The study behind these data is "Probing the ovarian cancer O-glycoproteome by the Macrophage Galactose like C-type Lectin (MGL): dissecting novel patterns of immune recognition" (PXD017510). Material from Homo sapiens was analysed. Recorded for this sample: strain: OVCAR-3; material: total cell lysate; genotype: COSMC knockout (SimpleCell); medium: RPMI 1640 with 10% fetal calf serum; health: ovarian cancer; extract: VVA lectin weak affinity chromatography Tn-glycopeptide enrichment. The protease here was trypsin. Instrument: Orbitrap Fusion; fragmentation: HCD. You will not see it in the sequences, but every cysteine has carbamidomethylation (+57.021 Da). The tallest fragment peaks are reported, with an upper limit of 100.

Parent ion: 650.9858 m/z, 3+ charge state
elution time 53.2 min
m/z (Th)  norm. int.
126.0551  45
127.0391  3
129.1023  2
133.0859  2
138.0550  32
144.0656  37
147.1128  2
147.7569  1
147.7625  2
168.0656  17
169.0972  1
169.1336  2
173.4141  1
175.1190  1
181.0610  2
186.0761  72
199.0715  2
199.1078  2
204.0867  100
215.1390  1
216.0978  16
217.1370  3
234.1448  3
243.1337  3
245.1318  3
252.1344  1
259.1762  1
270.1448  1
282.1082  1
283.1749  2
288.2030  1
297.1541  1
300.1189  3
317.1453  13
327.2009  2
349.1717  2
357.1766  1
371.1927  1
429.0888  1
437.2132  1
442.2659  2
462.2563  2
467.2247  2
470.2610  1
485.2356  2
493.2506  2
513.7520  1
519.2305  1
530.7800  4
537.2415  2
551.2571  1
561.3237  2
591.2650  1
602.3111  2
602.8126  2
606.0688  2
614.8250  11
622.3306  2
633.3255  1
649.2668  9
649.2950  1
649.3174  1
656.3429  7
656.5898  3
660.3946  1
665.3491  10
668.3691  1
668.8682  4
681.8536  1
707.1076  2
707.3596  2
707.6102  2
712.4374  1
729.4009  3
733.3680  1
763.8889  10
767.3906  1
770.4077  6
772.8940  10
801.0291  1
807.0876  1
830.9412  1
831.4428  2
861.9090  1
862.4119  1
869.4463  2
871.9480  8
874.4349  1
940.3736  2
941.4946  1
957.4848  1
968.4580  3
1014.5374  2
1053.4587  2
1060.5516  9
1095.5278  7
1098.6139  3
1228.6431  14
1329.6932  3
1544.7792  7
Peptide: not identified